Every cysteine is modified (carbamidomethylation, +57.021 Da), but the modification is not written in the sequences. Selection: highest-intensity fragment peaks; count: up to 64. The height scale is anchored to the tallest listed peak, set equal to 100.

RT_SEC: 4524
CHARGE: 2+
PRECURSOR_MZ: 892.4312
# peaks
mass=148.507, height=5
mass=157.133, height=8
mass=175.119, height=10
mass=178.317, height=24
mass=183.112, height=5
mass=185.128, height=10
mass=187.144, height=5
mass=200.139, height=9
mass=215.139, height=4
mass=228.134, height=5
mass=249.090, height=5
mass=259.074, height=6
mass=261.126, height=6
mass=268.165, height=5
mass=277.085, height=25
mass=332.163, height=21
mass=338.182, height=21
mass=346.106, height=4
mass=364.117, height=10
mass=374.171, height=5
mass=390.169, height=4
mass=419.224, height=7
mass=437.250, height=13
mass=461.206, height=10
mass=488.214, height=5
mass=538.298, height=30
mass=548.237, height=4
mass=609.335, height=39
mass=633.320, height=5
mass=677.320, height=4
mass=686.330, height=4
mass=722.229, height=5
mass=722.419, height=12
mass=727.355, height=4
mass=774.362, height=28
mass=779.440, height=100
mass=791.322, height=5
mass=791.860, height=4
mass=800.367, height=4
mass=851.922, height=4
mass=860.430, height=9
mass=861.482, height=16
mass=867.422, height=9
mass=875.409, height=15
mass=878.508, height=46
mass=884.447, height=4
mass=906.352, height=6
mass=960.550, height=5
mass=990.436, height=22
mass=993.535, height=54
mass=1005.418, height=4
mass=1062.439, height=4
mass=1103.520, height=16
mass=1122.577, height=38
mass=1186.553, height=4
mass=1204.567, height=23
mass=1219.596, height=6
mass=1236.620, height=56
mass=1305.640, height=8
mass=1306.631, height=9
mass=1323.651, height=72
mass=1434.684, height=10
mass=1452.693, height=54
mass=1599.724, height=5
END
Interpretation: ALM(+15.99)ESNEDVGLATVYR
Assignment confidence: very strong
Other candidates: none
Chemical formula: C75H122N20O28S; Monoisotopic mass: 1782.8458 Da; Bond coverage: 14 of 15
Explained peaks: 175.119 (y1), 338.182 (y2), 437.250 (y3), 538.298 (y4), 609.335 (y5), 722.419 (y6), 779.440 (y7), 878.508 (y8), 993.535 (y9), 1122.577 (y10), 1236.620 (y11), 1323.651 (y12), 1452.693 (y13), 1599.724 (y14), 800.367 (y14++), 185.128 (b2), 332.163 (b3), 461.206 (b4), 548.237 (b5), 791.322 (b7), 906.352 (b8), 1005.418 (b9), 1062.439 (b10), 861.482 (y8-NH3), 1219.596 (y11-NH3), 1305.640 (y12-H2O), 1306.631 (y12-NH3), 1434.684 (y13-H2O), 791.860 (y14-NH3++), 268.165 (b3-CH4SO), 157.133 (a2), 860.430 (prec-CH4SO++), 249.090 (internal M(+15.99)E-CO), 259.074 (internal M(+15.99)E-H2O), 261.126 (internal LM(+15.99)), 277.085 (internal M(+15.99)E), 346.106 (internal M(+15.99)ES-H2O), 364.117 (internal M(+15.99)ES), 390.169 (internal LM(+15.99)E)
Probable co-eluting peptide: QVDGVKQEPFENVTIDTPEESQGK, 3+, precursor 892.10. Ions: 228.134 (b2), 419.224 (y4), 774.362 (y7), 875.409 (y8), 884.447 (b8), 990.436 (y9), 1103.520 (y10), 1204.567 (y11)

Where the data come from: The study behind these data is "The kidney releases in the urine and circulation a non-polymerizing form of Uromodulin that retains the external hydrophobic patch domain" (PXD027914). Sample conditions: organism: Homo sapiens; method: Orbitrap Fusion Lumos, trypsin digest, EThcD. The sample was digested using trypsin. Tandem mass spectra were obtained by HCD.